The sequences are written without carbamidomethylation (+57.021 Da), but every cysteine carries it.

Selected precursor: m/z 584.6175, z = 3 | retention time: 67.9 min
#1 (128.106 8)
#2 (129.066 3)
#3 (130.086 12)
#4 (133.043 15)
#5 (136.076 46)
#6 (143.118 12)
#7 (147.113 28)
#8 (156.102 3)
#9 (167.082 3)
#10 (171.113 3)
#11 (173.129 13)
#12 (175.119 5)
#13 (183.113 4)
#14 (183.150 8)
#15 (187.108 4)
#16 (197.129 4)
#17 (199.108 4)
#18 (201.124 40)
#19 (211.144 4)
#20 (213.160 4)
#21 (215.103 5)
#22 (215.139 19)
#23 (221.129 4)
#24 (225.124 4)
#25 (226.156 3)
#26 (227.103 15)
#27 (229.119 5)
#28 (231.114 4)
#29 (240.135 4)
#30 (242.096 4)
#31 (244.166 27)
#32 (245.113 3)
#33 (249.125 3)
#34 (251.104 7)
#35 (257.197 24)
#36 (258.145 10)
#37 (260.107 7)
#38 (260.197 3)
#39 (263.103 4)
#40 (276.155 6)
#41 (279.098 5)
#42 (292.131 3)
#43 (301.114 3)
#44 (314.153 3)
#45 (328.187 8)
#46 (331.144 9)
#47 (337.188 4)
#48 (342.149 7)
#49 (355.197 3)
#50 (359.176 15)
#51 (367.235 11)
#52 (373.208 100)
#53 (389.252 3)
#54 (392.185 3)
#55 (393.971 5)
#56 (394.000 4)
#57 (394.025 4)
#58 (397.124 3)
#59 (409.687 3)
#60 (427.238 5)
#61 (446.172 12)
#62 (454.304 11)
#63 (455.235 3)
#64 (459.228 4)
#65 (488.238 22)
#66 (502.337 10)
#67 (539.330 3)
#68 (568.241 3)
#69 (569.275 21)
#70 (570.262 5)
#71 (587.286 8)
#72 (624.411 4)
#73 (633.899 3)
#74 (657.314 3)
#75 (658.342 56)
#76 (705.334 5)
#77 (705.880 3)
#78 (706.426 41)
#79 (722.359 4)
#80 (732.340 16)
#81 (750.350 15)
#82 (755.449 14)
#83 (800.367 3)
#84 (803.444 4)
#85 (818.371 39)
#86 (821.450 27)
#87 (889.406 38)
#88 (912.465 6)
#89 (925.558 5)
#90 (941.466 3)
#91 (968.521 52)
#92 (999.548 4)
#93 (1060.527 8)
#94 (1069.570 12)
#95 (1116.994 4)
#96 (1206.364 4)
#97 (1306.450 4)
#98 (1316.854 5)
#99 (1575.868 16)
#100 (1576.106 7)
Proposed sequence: QMVLDYLACGIDPEK
P(correct): 99%
Calculated mass: 1750.8270 Da
Share of listed intensity explained: 58%
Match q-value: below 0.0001
Protein match: Tryptophan--tRNA ligase (trpS, A0A0B7GX31)
Neutral mass: 1750.831 Da
Fragment ions: {"y1-NH3": 130.086, "immonium C(cam)": 133.043, "immonium Y": 136.076, "int(GI-CO)": 143.118, "y1": 147.113, "int(GI)": 171.113, "y3++": 187.108, "int(PE-CO)": 199.108, "int(LD-CO)": 201.124, "int(VL)": 213.160, "int(PE)": 227.103, "int(LD)": 229.119, "int(MV)": 231.114, "b2-H2O": 242.096, "int(DY-CO)": 251.104, "y2-H2O": 258.145, "b2": 260.107, "y2": 276.155, "int(DY)": 279.098, "int(VLD)": 328.187, "int(CGI)": 331.144, "b3-NH3": 342.149, "y3-H2O": 355.197, "b3": 359.176, "y3": 373.208, "int(LDY)": 392.185, "y7++": 409.687, "int(CGID)": 446.172, "b4-NH3": 455.235, "int(MVLD)": 459.228, "y4": 488.238, "b5-H2O": 569.275, "b5-NH3": 570.262, "b5": 587.286, "y6": 658.342, "a6": 722.359, "b6-H2O": 732.340, "b6": 750.350, "y7-H2O": 800.367, "y7": 818.371, "y8": 889.406}

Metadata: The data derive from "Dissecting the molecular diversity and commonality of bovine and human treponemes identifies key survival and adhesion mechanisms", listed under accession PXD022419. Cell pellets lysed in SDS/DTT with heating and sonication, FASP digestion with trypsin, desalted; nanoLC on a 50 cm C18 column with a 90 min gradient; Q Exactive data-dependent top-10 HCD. Recorded for this sample: organism: Treponema phagedenis; material: cell pellet. Enzymatic digestion was performed using trypsin. Instrument | Q Exactive.